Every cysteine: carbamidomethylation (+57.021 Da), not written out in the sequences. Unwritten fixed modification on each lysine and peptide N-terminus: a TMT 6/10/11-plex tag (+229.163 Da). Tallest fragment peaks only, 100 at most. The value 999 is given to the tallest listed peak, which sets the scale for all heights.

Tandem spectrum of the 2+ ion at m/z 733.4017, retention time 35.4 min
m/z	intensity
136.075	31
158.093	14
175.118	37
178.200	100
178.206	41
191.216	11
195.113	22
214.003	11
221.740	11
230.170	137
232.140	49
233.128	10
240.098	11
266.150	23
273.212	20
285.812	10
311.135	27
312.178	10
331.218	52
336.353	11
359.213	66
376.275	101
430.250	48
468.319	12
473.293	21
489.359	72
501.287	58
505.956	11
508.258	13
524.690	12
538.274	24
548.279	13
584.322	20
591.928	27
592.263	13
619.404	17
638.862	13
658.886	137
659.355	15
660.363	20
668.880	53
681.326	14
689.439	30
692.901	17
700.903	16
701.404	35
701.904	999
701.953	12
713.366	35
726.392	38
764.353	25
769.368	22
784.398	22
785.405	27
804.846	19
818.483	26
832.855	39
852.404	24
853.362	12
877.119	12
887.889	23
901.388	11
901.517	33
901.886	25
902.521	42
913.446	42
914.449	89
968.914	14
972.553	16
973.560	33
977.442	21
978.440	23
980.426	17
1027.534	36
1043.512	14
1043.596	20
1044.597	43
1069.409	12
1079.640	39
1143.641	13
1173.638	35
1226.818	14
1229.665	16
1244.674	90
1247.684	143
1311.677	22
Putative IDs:
1. EAAM(ox)EAEIK 90%
Modified residues: oxidation on M4
Chemical formula: C57[13C]8H110N12[15N]2O21S
Calculated monoisotopic mass: 1464.7900 Da
Precursor mass error: -0.8 ppm
Matched intensity: 24%
Cleavages seen: 7 of 8
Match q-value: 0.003
Residues whose order the peaks leave open: A6-E7
Peak labels:
cleaved tag 230.170
a1+ 331.218
b1+ 359.213
y1+ 376.275
b2+ 430.250
a3+ 473.293
y2+ 489.359
b3+ 501.287
b4-CH4SO+ 584.322
y4+ 689.439
precursor-CH4SO++ 701.404
b5-CH4SO+ 713.366
b6-CH4SO+ 784.398
y5+ 818.483
y6-CH4SO+ 901.517
b7-CH4SO+ 913.446
y7-CH4SO+ 972.553
b7+ 977.442
b7+ isotope 978.440
y8-CH4SO+ 1043.596

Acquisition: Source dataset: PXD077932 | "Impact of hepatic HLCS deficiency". Organism(s): Mus musculus. Conditions of this sample: run type: fraction series; material: liver; genotype: Hlcs floxed; time: 24 h fasted; tmt mix: eGFP-injected control and iCre-injected Hlcs liver knockout; fraction: 10. Protease: trypsin. Acquisition details: instrument Orbitrap Fusion Lumos, fragmentation HCD.